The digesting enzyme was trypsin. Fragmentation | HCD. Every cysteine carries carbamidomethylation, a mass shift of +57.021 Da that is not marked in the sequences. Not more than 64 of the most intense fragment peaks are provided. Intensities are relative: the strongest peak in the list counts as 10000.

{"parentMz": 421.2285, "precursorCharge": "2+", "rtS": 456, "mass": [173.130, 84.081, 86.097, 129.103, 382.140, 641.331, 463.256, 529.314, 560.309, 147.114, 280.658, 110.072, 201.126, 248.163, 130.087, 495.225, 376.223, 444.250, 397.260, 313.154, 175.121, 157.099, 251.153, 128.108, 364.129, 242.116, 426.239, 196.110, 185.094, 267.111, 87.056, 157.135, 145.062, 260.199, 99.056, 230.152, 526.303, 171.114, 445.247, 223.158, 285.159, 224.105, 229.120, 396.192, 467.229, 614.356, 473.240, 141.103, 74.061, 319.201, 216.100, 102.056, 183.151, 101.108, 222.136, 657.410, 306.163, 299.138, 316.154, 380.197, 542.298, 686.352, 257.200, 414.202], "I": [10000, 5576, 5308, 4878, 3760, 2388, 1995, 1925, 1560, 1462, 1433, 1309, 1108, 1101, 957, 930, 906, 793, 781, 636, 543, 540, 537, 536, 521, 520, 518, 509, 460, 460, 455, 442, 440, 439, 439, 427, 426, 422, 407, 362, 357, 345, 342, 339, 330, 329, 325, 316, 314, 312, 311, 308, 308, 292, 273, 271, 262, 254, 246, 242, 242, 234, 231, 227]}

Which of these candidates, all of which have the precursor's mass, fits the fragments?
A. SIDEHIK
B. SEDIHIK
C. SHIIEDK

Option A: SIDEHIK.

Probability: 0.99
Marked peaks:
mz,ion
147.114,y1
260.199,y2
397.260,y3
526.303,y4
641.331,y5
201.126,b2
316.154,b3
129.103,y1-H2O
130.087,y1-NH3
173.130,a2
364.129,internal-DEH-H2O
380.197,internal-EHI
382.140,internal-DEH
495.225,internal-IDEH
84.081,Imm-K-NH3
86.097,Imm-L/I
101.108,Imm-K
102.056,Imm-E
110.072,Imm-H